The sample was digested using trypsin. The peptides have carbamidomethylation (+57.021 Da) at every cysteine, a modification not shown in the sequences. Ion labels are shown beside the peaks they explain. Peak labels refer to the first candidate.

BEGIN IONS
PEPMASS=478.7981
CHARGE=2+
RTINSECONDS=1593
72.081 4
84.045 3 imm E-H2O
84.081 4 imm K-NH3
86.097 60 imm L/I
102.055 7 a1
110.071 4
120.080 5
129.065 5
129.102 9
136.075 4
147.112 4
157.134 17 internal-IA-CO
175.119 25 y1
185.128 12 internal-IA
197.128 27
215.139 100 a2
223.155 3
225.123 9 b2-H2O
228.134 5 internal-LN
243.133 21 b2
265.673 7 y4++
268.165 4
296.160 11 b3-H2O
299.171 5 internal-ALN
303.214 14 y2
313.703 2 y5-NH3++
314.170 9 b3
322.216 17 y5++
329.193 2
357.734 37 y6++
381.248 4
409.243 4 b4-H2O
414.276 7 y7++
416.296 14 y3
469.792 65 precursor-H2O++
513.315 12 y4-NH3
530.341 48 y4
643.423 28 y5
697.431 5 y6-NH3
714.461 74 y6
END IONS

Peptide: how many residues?
Residue count: 8.

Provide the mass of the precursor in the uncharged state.
Taking the proton mass 1.00728 off the m/z and then multiplying by 2 gives 955.582 Da.

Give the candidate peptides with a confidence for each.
{"EIALNIKR": "high, 99%"}

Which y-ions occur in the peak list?
y1, y2, y3, y4, y5, y6 and y7.

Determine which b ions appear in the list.
b2 and b3.

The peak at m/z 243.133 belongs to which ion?
Peak at m/z 243.133, assigned b2: the first 2 residues (EI), charge 1+.